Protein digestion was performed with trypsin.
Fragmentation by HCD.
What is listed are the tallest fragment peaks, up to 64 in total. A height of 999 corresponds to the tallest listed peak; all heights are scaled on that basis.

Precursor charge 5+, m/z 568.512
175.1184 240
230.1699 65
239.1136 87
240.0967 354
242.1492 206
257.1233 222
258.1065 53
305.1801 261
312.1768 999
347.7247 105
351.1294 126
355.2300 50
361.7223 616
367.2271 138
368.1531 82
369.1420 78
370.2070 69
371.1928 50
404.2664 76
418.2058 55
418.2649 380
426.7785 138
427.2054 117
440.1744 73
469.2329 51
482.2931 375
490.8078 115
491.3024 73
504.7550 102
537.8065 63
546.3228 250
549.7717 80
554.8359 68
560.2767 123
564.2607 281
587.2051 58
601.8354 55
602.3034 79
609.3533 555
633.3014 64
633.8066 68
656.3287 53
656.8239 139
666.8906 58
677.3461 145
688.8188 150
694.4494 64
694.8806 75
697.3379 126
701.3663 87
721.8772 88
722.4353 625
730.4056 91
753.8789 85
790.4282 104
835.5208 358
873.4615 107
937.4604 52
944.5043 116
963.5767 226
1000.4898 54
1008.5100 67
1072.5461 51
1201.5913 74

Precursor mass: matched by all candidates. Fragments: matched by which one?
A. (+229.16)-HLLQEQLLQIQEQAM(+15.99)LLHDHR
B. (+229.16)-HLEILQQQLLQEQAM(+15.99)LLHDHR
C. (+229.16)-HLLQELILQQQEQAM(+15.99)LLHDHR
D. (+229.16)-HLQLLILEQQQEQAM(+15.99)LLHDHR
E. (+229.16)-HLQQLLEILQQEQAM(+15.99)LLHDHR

Answer: B
b and y ion matches: 16 for A, 24 for B, 15 for C, 13 for D and 14 for E.

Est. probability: 99%
Peaks accounted for:
ion	m/z
y(1)	175.1184
cleaved tag	230.1699
internal QE-H2O	240.0967
internal LQ	242.1492
internal QQ	257.1233
internal QE	258.1065
b(3)²⁺	305.1801
y(2)	312.1768
internal ILQ	355.2300
b(4)²⁺	361.7223
b(1)	367.2271
internal LQQ	370.2070
internal LQE	371.1928
b(5)²⁺	418.2649
y(3)	427.2054
y(7)²⁺	469.2329
b(6)²⁺	482.2931
y(8)²⁺	504.7550
b(7)-NH3²⁺	537.8065
b(7)²⁺	546.3228
y(9)-NH3²⁺	560.2767
y(4)	564.2607
b(8)-NH3²⁺	601.8354
b(3)	609.3533
y(10)²⁺	633.3014
y(10)²⁺+i	633.8066
b(9)²⁺	666.8906
y(5)	677.3461
y(11)-NH3²⁺	688.8188
y(11)²⁺	697.3379
y(12)-CH4SO²⁺	721.8772
b(4)	722.4353
y(12)²⁺	753.8789
y(6)	790.4282
b(5)	835.5208
y(7)-CH4SO	873.4615
y(7)	937.4604
y(8)-CH4SO	944.5043
b(6)	963.5767
y(8)	1008.5100